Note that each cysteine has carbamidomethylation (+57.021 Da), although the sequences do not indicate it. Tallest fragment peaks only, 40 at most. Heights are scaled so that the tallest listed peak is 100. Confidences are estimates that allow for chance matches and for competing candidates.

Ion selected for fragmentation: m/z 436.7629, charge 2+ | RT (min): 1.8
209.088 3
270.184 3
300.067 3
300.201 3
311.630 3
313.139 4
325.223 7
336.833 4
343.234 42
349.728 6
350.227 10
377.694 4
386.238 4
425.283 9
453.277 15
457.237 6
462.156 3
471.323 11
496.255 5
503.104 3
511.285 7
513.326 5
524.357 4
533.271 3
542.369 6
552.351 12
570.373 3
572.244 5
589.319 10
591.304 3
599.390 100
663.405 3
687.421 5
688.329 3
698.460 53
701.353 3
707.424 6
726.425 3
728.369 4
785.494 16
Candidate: SSVGAKPVK [99%]
Molecular formula: C38H69N11O12 | Calculated mass: 871.5127 Da | Intensity explained: 62% | Backbone bonds with an ion: 7 of 8 | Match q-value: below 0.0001 | Order taken from the database: P7-V8
What each peak is: y6 (599.390), y7 (698.460), y3 (343.234), y8 (785.494), y4 (471.323), y3-H2O (325.223), y5 (542.369), y7^2+ (349.728), y6^2+ (300.201), b8 (726.425)

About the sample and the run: The sample comes from Flavobacterium johnsoniae. Proteins were proteolysed with trypsin. Data acquired on timsTOF Pro.